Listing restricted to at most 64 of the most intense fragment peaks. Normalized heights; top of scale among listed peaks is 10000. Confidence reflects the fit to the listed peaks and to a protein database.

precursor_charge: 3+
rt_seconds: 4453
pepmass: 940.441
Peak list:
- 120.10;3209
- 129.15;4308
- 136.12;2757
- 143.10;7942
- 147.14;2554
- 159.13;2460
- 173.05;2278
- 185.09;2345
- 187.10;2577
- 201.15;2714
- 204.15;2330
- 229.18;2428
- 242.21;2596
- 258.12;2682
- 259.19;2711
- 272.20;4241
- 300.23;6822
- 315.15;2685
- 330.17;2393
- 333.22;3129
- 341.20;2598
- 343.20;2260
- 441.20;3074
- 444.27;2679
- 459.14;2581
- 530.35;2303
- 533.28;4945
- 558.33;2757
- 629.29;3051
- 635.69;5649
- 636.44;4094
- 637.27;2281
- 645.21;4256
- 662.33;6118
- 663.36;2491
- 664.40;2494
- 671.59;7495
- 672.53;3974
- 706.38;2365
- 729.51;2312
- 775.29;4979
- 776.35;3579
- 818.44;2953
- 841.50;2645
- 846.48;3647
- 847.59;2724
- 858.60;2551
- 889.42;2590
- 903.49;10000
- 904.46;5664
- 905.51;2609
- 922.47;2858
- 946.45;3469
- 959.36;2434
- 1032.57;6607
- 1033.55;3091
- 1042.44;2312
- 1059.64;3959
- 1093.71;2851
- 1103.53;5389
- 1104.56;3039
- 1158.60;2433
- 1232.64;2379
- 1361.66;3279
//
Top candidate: LE[Carbamidomethyl]MEKEELQTAVEEAEGALEAEEGK, outside chance; or [Carbamidomethyl]-LEMEKEELQTAVEEAEGALEAEEGK, outside chance
Localization is not certain.
Observed mass: 2818.301 Da
Labelled peaks for the first candidate:
y1: 147.14
y2: 204.15
y3: 333.22
y5: 533.28
y6: 662.33
y7: 775.29
y8: 846.48
y9: 903.49
y10: 1032.57
y11: 1103.53
y12: 1232.64
y13: 1361.66
b2: 300.23
b7: 946.45
b8: 1059.64
b8^2: 530.35
b16^2: 959.36
y1-18: 129.15
y2-17: 187.10
y3-18: 315.15
y4-18: 444.27
b8-17: 1042.44
a2: 272.20
y6 isotope: 663.36
y9 isotope: 904.46
y10 isotope: 1033.55
y11 isotope: 1104.56

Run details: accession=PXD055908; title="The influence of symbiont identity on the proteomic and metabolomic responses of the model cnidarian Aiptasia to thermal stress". Sample origin: Exaiptasia diaphana. Experimental condition: material: host tissue fraction (symbionts removed). The digesting enzyme was trypsin. The fragmentation method was HCD, and the measurements were made on Orbitrap Fusion Lumos. Fragments were measured at unit resolution, so match them within 0.5 m/z.